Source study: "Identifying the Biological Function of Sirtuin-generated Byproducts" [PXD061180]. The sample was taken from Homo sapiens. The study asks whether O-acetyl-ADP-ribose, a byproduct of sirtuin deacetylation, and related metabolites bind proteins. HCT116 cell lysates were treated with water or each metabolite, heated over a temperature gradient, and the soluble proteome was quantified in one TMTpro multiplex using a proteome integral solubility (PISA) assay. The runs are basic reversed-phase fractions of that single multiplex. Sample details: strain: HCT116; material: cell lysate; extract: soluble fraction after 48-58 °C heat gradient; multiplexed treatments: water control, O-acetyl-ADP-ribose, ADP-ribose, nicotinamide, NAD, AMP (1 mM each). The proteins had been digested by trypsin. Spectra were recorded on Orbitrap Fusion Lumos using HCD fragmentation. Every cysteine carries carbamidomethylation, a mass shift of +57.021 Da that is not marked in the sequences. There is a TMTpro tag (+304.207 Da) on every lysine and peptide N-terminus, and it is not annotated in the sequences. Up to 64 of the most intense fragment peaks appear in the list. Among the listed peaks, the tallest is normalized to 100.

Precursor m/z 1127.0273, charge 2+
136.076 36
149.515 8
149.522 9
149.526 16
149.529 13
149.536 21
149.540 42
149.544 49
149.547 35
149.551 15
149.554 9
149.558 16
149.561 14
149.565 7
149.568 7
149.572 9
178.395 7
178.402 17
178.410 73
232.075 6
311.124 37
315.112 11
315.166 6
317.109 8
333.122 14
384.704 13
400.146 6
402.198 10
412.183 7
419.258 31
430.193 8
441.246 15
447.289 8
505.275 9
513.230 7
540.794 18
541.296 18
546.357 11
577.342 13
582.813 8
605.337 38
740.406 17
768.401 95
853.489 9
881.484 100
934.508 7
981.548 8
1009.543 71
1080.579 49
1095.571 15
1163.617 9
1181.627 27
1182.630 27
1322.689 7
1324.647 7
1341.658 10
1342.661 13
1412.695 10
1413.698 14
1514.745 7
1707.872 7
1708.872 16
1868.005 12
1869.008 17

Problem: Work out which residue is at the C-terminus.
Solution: Glutamate [E].

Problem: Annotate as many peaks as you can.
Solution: 311.124 y2 +YE | 419.258 b1 +N | 605.337 b2 +W | 768.401 b3 +Y | 881.484 b4 +I | 1009.543 b5 +Q | 1080.579 b6 +A | 1181.627 b7 +T | 1341.658 b8 +C | 1412.695 b9 +A | 1163.617 b7-H2O | 577.342 a2 | 740.406 a3 | 853.489 a4 | 981.548 a5 | 232.075 internal-CA | 315.112 internal-ATC-H2O | 317.109 internal-SGDG | 333.122 internal-ATC | 136.076 imm. Y | 1182.630 b7 isotope | 1342.661 b8 isotope | 1413.698 b9 isotope

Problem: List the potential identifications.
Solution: NWYIQATCATSGDGLYE, 0.99

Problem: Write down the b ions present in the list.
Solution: b1, b2, b3, b4, b5, b6, b7, b8 and b9.

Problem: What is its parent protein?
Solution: ADP-ribosylation factor 1 (ARF1, P84077), residues 152 to 168; it is shared, with other genes numbering 1.

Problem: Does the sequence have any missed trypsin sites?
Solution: No.